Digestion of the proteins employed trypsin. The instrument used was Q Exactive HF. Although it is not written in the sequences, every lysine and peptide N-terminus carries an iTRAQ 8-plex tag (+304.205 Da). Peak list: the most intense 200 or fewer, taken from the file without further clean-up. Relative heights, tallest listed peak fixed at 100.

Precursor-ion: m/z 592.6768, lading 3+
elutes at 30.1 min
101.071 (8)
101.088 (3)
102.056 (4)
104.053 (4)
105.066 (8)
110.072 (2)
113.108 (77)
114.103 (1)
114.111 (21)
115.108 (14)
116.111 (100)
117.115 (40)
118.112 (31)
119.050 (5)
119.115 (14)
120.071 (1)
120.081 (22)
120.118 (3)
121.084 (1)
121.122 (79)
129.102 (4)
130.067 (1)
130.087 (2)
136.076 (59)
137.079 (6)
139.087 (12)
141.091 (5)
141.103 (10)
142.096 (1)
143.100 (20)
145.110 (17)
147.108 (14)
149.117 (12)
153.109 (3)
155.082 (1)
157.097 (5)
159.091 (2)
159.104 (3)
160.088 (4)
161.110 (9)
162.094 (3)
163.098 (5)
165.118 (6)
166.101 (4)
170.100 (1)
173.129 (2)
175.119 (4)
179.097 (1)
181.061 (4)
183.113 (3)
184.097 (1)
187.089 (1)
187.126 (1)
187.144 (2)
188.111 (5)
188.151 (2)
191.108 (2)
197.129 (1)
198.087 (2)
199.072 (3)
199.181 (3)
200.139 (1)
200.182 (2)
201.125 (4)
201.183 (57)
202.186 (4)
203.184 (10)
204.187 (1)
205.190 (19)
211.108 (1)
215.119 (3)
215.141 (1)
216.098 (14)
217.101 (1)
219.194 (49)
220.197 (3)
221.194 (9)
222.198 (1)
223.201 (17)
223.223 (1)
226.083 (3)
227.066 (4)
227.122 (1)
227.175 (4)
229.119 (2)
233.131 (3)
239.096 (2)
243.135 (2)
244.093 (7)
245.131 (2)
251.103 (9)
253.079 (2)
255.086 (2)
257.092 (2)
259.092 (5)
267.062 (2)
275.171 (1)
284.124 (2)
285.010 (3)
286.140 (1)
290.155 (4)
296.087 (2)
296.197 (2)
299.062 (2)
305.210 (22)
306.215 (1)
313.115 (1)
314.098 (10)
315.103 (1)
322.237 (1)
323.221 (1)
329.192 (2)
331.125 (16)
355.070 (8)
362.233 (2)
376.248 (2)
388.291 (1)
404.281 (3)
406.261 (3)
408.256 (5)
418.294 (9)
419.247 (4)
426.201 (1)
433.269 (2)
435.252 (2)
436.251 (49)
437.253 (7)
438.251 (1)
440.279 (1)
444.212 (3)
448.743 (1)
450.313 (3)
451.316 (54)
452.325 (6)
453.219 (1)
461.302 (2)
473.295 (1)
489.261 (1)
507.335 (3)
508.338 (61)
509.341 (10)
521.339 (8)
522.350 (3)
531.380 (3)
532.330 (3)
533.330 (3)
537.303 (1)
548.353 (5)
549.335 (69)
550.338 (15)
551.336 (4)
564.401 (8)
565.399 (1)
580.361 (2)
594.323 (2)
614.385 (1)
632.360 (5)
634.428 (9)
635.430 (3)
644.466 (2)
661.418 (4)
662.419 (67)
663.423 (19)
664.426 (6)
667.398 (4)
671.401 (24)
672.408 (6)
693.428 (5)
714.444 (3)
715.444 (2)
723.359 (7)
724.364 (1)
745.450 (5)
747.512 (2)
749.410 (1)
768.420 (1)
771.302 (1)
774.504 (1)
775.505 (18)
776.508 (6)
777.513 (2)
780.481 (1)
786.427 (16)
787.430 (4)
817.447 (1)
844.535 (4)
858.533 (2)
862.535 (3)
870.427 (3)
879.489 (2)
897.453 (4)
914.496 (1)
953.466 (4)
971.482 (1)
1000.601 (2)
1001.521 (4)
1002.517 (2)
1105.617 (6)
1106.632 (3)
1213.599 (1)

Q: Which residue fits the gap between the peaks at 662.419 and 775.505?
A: The residue mass of leucine or isoleucine (L/I) is 113.084, which matches the gap of 113.086.

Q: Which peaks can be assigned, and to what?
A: 451.316 (y1 +K), 508.338 (y2 +G), 671.401 (y3 +Y), 786.427 (y4 +D), 1001.521 (y6 +SQ), 436.251 (b1 +M), 549.335 (b2 +L), 662.419 (b3 +L), 775.505 (b4 +L), 862.535 (b5 +S), 1105.617 (b7 +QD), 768.420 (y4-18), 897.453 (y5-17), 448.743 (y5-18^2), 408.256 (a1), 521.339 (a2), 634.428 (a3), 747.512 (a4), 198.087 (int. SQ-18), 199.181 (int. LL-28), 216.098 (int. SQ), 227.175 (int. LL), 244.093 (int. QD), 313.115 (int. SQD-18), 331.125 (int. SQD), 101.071 (imm. Q), 104.053 (imm. M), 136.076 (imm. Y), 305.210 (tag ion), 113.108 (reporter), 114.103 (reporter), 114.111 (reporter), 115.108 (reporter), 116.111 (reporter), 117.115 (reporter), 118.112 (reporter), 119.115 (reporter), 120.118 (reporter), 121.122 (reporter), 137.079 (imm. Y M+1), 217.101 (int. SQ M+1), 306.215 (tag ion M+1), 437.253 (b1 M+1), 509.341 (y2 M+1), 550.338 (b2 M+1), 635.430 (a3 M+1), 663.423 (b3 M+1), 664.426 (b3 M+2), 672.408 (y3 M+1), 776.508 (b4 M+1), 777.513 (b4 M+2), 787.430 (y4 M+1), 1002.517 (y6 M+1)

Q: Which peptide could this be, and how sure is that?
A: MLLLSQDYGK 99%

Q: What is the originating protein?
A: Spectrin beta chain (A0A3Q1EPW2), residues 528 to 537; it is shared, with other genes numbering 2.

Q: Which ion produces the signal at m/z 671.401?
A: m/z 671.401: y3, the last 3 residues (YGK), charge 1+.